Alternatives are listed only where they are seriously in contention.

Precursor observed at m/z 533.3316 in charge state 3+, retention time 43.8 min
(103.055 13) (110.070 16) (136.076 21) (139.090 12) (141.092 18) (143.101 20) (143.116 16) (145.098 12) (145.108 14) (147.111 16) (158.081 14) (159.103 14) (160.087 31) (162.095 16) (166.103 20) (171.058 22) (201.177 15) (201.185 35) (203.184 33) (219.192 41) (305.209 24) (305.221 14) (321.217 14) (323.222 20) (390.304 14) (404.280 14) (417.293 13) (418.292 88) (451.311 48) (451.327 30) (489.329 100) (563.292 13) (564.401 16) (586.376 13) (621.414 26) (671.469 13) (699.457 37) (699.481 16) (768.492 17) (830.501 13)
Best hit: [iTRAQ8plex]-LAPIMFGIK[iTRAQ8plex]
Match confidence: very strong, 99%
Also possible: n/a
Modified residues: an iTRAQ 8-plex tag on the N-terminus and an iTRAQ 8-plex tag on K9
Elemental formula: C62[13C]14H128N16[15N]2O16S
Monoisotopic mass: 1596.9887 Da
Bond coverage: 8 of 8
Protein's organism: Mus musculus
Precursor neutral mass: 1596.973 Da
Residues whose order the peaks leave open: none
Matched peaks:
mz,ion
305.209,intact tag
390.304,a1
418.292,b1
451.311,y1
489.329,b2
564.401,y2
586.376,b3
621.414,y3
671.469,a4
699.481,b4
768.492,y4
830.501,b5

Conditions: In terms of species, the sample is from Mus musculus. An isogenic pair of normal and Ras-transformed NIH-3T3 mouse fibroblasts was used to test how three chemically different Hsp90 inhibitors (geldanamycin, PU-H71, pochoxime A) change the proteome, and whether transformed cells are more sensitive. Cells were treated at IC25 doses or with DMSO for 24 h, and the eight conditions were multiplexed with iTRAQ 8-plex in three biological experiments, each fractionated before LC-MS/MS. The sample: material: cultured fibroblast cells; time: 24 h treatment; medium: DMEM with 10% fetal bovine serum; mixed in run: normal NIH-3T3 and Ras-transformed NIH-3T3 cells treated with vehicle (DMSO), geldanamycin, PU-H71 or pochoxime A. The sample was digested using trypsin. Instrument of acquisition: TripleTOF 5600.